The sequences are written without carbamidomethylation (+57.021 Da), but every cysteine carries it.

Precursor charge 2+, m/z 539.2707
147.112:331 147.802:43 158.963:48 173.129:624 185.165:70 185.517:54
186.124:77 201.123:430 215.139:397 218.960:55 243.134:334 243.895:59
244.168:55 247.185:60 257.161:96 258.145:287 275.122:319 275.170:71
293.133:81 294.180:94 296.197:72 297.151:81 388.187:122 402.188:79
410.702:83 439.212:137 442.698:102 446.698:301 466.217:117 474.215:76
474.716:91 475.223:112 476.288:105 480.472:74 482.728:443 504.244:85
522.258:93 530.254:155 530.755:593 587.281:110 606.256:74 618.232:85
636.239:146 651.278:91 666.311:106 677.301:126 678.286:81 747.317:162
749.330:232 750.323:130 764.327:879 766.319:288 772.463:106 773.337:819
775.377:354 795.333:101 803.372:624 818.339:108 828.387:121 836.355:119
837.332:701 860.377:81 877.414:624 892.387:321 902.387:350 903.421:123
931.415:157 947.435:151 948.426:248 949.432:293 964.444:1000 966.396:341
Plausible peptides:
1) LSLSENHQK with a sodium ion in place of a proton (+21.982 Da) (unlocalised) [90%]
Source protein: Uncharacterized protein (B9G79_05855, A0A1Z3N6P9); Residues: 128-136; Protein's organism: Bdellovibrio bacteriovorus; Neutral mass: 1076.527 Da
Annotated peaks: [(147.112, "y1"), (173.129, "a2"), (201.123, "b2"), (257.161, "y2-H2O"), (258.145, "y2-NH3"), (275.170, "y2"), (296.197, "b3-H2O"), (402.188, "b7(2+)"), (439.212, "y7(2+)"), (466.217, "b8(2+)"), (474.215, "y8-NH3(2+)"), (474.716, "y8-NH3(2+)+i"), (482.728, "y8(2+)"), (530.254, "prec-H2O(2+)"), (530.755, "prec-NH3(2+)"), (666.311, "b6"), (677.301, "y5"), (747.317, "y6-NH3"), (764.327, "y6"), (775.377, "a7"), (803.372, "b7"), (860.377, "y7-NH3"), (877.414, "y7"), (931.415, "b8"), (947.435, "y8-NH3"), (964.444, "y8")]

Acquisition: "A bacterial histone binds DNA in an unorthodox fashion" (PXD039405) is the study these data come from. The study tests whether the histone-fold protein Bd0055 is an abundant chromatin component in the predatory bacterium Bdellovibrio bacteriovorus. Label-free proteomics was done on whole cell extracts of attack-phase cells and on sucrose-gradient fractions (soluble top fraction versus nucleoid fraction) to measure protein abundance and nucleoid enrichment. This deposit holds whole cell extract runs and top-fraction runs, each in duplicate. The proteins had been digested by trypsin. The fragmentation method was HCD.